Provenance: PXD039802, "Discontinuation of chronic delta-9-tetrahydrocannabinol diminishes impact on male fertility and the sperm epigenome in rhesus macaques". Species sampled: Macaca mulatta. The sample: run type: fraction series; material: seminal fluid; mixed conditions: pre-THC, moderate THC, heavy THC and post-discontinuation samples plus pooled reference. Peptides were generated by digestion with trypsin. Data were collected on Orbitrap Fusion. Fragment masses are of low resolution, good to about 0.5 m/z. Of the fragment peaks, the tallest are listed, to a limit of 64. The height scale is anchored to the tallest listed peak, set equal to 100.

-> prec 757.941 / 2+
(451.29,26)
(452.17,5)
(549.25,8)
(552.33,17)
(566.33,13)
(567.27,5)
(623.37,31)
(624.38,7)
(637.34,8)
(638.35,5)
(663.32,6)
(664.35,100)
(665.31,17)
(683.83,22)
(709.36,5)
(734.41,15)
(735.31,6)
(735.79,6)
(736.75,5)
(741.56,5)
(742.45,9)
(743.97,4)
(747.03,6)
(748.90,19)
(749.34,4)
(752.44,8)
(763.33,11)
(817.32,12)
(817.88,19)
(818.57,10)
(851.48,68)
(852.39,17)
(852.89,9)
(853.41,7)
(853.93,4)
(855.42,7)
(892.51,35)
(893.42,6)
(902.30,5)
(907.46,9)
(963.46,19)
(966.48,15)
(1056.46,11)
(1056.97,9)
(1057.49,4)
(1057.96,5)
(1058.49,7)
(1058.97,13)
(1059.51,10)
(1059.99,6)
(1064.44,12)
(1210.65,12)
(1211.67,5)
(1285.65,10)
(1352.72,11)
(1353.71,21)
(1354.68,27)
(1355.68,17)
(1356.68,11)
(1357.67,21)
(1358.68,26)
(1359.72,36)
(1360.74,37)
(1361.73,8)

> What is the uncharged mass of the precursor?
It is 1513.867 Da, since (m/z − 1.00728) × 2 gives that value.

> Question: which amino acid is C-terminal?
Lysine (K)

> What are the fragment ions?
y1 +K(tmtpro) at 451.29; y2 +T at 552.33; y3 +A at 623.37; y4 +E at 752.44; y5 +V at 851.48; y6 +D at 966.48; b2 +(tmtpro)-PF at 549.25; b3 +D at 664.35; b4 +V at 763.33; b5 +E at 892.51; b6 +A at 963.46; b7 +T at 1064.44; y4-18 at 734.41; p-18(2+) at 748.90; y1 isotope at 452.17; y3 isotope at 624.38; b3 isotope at 665.31; y5 isotope at 852.39; b5 isotope at 893.42

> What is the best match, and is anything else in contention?
(tmtpro)-PFDVEATK(tmtpro)
How sure: 99%
Runners-up: -

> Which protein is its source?
Alpha-1-antitrypsin (SERPINA1, F6U0C8), residues 261 to 268; number of other genes with the same peptide: 1.

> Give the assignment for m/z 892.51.
The annotation at m/z 892.51 is b5, which stands for the first 5 residues (PFDVE), charge 1+.

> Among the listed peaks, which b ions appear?
b2, b3, b4, b5, b6 and b7.

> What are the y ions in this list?
y1, y2, y3, y4, y5 and y6.